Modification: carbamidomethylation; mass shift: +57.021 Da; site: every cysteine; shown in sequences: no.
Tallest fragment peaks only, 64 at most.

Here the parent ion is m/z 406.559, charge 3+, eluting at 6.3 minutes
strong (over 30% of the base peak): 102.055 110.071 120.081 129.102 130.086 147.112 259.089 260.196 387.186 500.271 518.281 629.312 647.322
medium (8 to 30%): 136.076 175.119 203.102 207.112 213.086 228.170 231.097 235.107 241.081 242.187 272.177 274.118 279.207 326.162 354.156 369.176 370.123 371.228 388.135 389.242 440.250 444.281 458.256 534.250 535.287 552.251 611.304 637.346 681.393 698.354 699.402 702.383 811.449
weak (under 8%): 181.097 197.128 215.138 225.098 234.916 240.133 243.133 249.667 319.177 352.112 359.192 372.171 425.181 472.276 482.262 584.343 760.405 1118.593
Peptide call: VKTEIEEELK (prob. 99%)
PTMs: none
Molecular formula: C53H92N12O20
Calculated mass: 1216.6551 Da
Share of listed intensity explained: 49%
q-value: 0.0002
Order taken from the database: T3-E4
Labelled peaks: 102.055 imm E, 129.102 y1-H2O, 130.086 y1-NH3, 147.112 y1, 228.170 b2, 242.187 y2-H2O, 260.196 y2, 359.192 KTE internal, 370.123 EEE-H2O internal, 371.228 y3-H2O, 388.135 EEE internal, 389.242 y3, 440.250 b4-H2O, 458.256 b4, 472.276 KTEI internal, 500.271 y4-H2O, 518.281 y4, 629.312 y5-H2O, 647.322 y5, 760.405 y6, 1118.593 y9

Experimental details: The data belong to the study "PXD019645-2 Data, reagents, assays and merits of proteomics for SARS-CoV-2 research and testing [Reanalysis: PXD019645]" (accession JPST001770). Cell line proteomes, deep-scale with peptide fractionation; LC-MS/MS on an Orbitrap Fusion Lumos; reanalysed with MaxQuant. The sample was digested using trypsin. Mass spectrometer: Orbitrap Fusion Lumos.